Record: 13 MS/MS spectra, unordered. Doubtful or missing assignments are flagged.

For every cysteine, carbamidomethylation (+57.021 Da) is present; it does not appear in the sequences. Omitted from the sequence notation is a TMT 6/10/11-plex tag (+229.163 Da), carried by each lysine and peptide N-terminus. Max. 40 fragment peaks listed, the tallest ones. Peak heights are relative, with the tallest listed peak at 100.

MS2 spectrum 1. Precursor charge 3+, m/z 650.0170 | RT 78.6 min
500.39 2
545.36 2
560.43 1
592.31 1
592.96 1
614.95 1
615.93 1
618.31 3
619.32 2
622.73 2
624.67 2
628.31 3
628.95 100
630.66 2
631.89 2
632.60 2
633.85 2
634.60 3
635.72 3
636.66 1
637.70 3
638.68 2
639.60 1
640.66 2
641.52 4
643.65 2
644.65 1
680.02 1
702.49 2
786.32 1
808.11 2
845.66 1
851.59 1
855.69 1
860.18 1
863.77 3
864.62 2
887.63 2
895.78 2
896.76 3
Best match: M(ox)GPSFPSPKPGSER
Reliability: 0.90
Also possible: none
Protein: Nectin-2 (NECTIN2, Q92692); Protein positions: 89-102
Fragment assignments: 618.31 = b4+, 887.63 = b13++

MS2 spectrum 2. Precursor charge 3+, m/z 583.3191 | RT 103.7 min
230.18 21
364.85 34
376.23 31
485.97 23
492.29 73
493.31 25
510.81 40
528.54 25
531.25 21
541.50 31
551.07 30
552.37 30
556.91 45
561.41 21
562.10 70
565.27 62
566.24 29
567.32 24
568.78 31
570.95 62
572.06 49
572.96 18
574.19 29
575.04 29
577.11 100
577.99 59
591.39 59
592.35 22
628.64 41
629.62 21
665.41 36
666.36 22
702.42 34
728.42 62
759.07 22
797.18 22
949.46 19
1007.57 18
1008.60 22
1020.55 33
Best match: AYSNLGNAHVFLGR
Reliability: 0.99
Also possible: none
Protein: G-protein-signaling modulator 1 (GPSM1, Q86YR5); Protein positions: 251-264
Fragment assignments: 492.29 = y4+, 728.42 = y6+, 591.39 = y5+, 628.64 = b10++, 510.81 = b8++, 665.41 = b4+, 702.42 = b11++, 364.85 = y6++, 1020.55 = b8+, 493.31 = y4+ iso1, 485.97 = y9++, 592.35 = y5+ iso1, 759.07 = b12++, 949.46 = b7+

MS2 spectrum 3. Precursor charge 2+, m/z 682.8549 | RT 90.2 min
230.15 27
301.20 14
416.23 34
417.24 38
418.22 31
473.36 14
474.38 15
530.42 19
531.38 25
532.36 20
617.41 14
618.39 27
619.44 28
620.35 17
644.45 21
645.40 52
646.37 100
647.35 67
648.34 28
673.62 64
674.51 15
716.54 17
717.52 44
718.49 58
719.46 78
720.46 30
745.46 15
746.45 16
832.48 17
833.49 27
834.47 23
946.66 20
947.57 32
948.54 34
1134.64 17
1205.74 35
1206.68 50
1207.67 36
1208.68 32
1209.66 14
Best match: VMADELTNSR
Reliability: 0.60
Also possible: something else (prob. 0.40)
Fragment assignments: 646.37 = b4+, 719.46 = y6+, 673.62 = parent-H2O++, 720.46 = y6+ iso1, 618.39 = a4+, 531.38 = b3+, 301.20 = a1+

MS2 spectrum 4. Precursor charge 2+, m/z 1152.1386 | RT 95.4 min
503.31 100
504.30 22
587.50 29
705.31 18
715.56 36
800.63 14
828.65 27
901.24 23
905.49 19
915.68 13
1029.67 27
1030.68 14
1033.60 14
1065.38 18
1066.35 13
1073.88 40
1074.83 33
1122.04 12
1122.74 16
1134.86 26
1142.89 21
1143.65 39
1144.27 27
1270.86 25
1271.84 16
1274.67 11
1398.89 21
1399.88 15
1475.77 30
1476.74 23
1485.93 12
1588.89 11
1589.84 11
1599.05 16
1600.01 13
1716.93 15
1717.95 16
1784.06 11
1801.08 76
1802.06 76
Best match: KQISNLQQSISDAEQR
Reliability: 0.99
Also possible: none
Protein: Keratin, type II cytoskeletal 1 (KRT1, P04264); Protein positions: 417-432
Fragment assignments: 503.31 = y4+, 1802.06 = b12+ iso1, 1801.08 = b12+, 715.56 = b2+, 1475.77 = y13+, 587.50 = b1+, 1029.67 = b5+, 828.65 = b3+, 1270.86 = b7+, 901.24 = b12++, 1476.74 = y13+ iso1, 504.30 = y4+ iso1, 1142.89 = b6+, 1398.89 = b8+, 905.49 = y8+, 1065.38 = b15++, 705.31 = y6+, 1271.84 = b7+ iso1, 1599.05 = b10+, 1717.95 = y15+ iso1, 1399.88 = b8+ iso1, 1716.93 = y15+, 1030.68 = b5+ iso1, 800.63 = a3+, 1033.60 = y9+, 1600.01 = b10+ iso1, 915.68 = b4+, 1485.93 = b9+, 1589.84 = y14+ iso1, 1274.67 = y11+, 1588.89 = y14+, 1784.06 = b12-NH3+

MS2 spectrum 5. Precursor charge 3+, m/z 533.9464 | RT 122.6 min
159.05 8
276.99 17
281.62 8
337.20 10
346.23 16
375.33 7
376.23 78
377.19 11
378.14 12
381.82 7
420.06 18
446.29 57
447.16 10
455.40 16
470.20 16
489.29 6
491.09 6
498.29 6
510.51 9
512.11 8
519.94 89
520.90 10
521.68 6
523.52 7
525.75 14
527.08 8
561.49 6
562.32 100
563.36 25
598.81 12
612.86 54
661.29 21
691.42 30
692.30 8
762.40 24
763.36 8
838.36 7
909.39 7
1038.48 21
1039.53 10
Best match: GCDVTFEWK
Reliability: 0.99
Also possible: none
Protein: Cation-independent mannose-6-phosphate receptor (IGF2R, P11717); Protein positions: 1974-1982
Fragment assignments: 562.32 = y2+, 519.94 = y6++ or b7++, 376.23 = y1+, 446.29 = b6-H2O++, 612.86 = b8++, 691.42 = y3+, 563.36 = y2+ iso1, 762.40 = b5+, 1038.48 = b7+ or y6+, 661.29 = b4+, 420.06 = y4++, 470.20 = y5++, 346.23 = y3++, 455.40 = b6++, 377.19 = y1+ iso1, 763.36 = b5+ iso1, 281.62 = y2++ or b3++, 692.30 = y3+ iso1, 159.05 = imm W, 838.36 = y4+, 381.82 = b5++, 909.39 = b6+

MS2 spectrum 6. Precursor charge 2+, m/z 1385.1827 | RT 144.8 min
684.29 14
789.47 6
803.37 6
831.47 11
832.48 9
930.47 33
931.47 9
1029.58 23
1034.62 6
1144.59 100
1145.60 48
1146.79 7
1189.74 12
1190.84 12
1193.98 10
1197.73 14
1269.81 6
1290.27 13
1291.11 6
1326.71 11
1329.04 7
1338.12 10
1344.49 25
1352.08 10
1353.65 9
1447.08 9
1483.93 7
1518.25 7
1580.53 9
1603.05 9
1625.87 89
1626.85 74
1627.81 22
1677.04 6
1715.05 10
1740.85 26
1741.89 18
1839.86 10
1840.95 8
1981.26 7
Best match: YQYFVVDPMAEYNMPQYILR
Reliability: 0.90
Also possible: none
Fragment assignments: 1144.59 = b7+, 1625.87 = y13+, 1626.85 = y13+ iso1, 1145.60 = b7+ iso1, 930.47 = b5+, 1740.85 = y14+, 1029.58 = b6+, 1741.89 = y14+ iso1, 1197.73 = y9+, 684.29 = b3+, 1326.71 = y10+, 831.47 = b4+, 1839.86 = y15+, 931.47 = b5+ iso1, 1840.95 = y15+ iso1, 803.37 = a4+, 1034.62 = y8+, 789.47 = y6+

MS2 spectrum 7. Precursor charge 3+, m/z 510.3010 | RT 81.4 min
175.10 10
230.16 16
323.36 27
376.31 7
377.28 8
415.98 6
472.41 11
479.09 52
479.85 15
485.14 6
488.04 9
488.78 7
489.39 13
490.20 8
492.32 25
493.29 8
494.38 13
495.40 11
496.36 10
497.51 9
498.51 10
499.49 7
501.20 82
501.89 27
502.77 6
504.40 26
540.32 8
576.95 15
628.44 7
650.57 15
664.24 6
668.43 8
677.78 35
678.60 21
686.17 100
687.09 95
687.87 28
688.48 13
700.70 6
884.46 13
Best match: FYQSEIKR
Reliability: 0.98
Also possible: none
Protein: Protein mono-ADP-ribosyltransferase PARP14 (PARP14, Q460N5); Protein positions: 760-767
Fragment assignments: 677.78 = b7++, 323.36 = y3++, 504.40 = parent-H2O+++, 576.95 = y7++, 884.46 = b5+, 175.10 = y1+, 668.43 = b3+, 540.32 = b2+, 377.28 = b1+, 628.44 = y3-NH3+

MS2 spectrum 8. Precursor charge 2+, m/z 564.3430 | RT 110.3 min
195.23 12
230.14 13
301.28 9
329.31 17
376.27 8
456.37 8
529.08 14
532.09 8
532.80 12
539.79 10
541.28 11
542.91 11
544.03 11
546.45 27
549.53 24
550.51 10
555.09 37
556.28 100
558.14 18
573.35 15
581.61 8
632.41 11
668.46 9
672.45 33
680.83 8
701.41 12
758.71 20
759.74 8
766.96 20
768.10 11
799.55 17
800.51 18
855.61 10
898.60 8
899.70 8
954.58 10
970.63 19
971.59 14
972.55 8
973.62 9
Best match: VMLVPSPR
Reliability: 0.95
Also possible: none
Protein: Bridge-like lipid transfer protein family member 1 (BLTP1, Q2LD37); Protein positions: 259-266
Fragment assignments: 556.28 = parent-NH3++, 672.45 = b4+, 329.31 = b1+, 799.55 = y7+, 573.35 = b3+, 668.46 = y6+, 301.28 = a1+, 456.37 = y4+

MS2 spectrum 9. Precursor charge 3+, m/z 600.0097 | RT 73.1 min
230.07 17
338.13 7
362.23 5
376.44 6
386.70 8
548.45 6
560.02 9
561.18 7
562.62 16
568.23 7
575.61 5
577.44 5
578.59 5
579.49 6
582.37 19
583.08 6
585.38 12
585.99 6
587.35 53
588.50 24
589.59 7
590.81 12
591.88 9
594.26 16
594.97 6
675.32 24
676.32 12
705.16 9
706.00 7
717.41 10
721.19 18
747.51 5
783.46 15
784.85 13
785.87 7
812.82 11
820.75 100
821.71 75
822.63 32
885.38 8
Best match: CGNNPLIGRPNK
Reliability: 0.99
Also possible: none
Protein: RNA helicase aquarius (AQR, O60306); Protein positions: 1245-1256
Fragment assignments: 587.35 = y3+, 588.50 = y3+ iso1, 675.32 = b4+, 594.26 = parent-H2O+++, 562.62 = y8++, 783.46 = y5-NH3+, 705.16 = y11++, 386.70 = b5++, 885.38 = b6+, 376.44 = y1+, 362.23 = a1+

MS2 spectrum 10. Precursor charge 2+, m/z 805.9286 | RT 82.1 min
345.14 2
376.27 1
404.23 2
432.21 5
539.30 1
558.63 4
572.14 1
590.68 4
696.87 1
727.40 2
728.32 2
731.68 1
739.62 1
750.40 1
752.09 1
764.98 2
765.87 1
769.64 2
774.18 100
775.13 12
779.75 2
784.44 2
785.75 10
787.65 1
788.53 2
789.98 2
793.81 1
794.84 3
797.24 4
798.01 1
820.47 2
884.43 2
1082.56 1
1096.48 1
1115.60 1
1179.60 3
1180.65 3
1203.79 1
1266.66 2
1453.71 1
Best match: DSPPTPTM(ox)YK
Reliability: 0.90
Also possible: none
Protein: Palmitoyltransferase ZDHHC5 (ZDHHC5, Q9C0B5); Protein positions: 344-353
Fragment assignments: 432.21 = b2+, 1179.60 = y8+, 345.14 = b1+, 1266.66 = y9+, 727.40 = b5+, 376.27 = y1+, 539.30 = y2+

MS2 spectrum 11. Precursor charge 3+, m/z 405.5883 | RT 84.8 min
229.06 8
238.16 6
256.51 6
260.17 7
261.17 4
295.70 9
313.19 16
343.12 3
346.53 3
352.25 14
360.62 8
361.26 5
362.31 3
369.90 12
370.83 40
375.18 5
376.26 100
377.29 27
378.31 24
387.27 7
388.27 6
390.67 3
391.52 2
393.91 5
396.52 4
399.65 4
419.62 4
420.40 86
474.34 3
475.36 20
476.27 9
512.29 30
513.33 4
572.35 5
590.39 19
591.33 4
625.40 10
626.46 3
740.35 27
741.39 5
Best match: GPQIDVK
Reliability: 0.50
Also possible: GPQLDVK (prob. 0.50)
Fragment assignments, taking the likeliest candidate: 376.26 = y1+, 420.40 = b6++, 370.83 = b5++, 512.29 = b3+, 377.29 = y1+ iso1, 740.35 = b5+, 475.36 = y2+, 590.39 = y3+, 313.19 = b4++, 352.25 = y4++, 625.40 = b4+, 295.70 = y3++, 476.27 = y2+ iso1, 238.16 = y2++, 741.39 = b5+ iso1, 572.35 = y3-H2O+, 513.33 = b3+ iso1, 591.33 = y3+ iso1, 626.46 = b4+ iso1

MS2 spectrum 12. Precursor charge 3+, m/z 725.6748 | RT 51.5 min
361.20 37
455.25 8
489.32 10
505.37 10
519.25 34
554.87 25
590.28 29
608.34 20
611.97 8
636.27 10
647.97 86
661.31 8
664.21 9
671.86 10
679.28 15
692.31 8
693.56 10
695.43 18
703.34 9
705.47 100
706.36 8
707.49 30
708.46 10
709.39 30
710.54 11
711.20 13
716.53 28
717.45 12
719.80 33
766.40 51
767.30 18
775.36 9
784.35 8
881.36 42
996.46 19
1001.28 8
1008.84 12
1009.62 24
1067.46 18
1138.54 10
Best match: YRGDTSQAADDSASTTGSR
Reliability: 0.99
Also possible: none
Protein: Zinc finger and BTB domain-containing protein 1 (ZBTB1, Q9Y2K1); Protein positions: 284-302
Fragment assignments: 705.47 = b11++, 647.97 = b10++, 766.40 = y8+, 881.36 = y9+, 361.20 = b4++, 519.25 = b7++, 719.80 = parent-H2O+++, 590.28 = b9++ or y6-H2O+, 554.87 = b8++, 608.34 = y6+, 996.46 = y10+, 1067.46 = y11+, 767.30 = y8+ iso1, 679.28 = y7+, 1138.54 = y12+, 703.34 = b4-H2O+, 775.36 = b13-H2O++, 661.31 = y7-H2O+, 455.25 = b6++, 784.35 = b13++, 1001.28 = b18++

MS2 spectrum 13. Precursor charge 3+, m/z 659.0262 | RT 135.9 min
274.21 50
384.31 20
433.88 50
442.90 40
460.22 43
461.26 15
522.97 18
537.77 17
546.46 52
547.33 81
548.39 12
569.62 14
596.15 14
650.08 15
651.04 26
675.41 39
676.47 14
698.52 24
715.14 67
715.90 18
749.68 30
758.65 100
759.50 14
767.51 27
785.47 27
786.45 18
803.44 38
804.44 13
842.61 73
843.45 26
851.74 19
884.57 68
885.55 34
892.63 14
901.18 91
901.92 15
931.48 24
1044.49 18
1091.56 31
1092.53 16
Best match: ILLESVCQQQSWVR
Reliability: 0.99
Also possible: none
Protein: Isoform 2 of Ras GTPase-activating protein nGAP (RASAL2, Q9UJF2-2); Protein positions: 52-65
Fragment assignments: 758.65 = b11++, 901.18 = b13++, 547.33 = y4+, 842.61 = b12-H2O++, 884.57 = b6+, 715.14 = b10++, 546.46 = y8++, 274.21 = y2+, 460.22 = y3+, 675.41 = y5+, 803.44 = y6+, 885.55 = b6+ iso1, 1091.56 = y8+, 749.68 = b11-H2O++, 785.47 = b5+ or y6-H2O+, 767.51 = b5-H2O+, 651.04 = b9++, 931.48 = y7+, 698.52 = b4+, 851.74 = b12++, 522.97 = b7++, 1044.49 = b7+, 1092.53 = y8+ iso1, 461.26 = y3+ iso1, 596.15 = y9++, 676.47 = y5+ iso1, 804.44 = y6+ iso1, 548.39 = y4+ iso1

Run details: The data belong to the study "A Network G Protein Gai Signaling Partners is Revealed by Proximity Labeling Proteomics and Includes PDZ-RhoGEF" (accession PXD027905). Origin (species): Homo sapiens. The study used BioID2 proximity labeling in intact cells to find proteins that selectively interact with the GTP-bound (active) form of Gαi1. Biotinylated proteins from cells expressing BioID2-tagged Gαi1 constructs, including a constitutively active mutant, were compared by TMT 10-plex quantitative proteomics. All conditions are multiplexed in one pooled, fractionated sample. The enzyme used for digestion was trypsin. Note that the data were acquired on Orbitrap Fusion with CID fragmentation. Expect fragment mass errors of up to 0.5 m/z.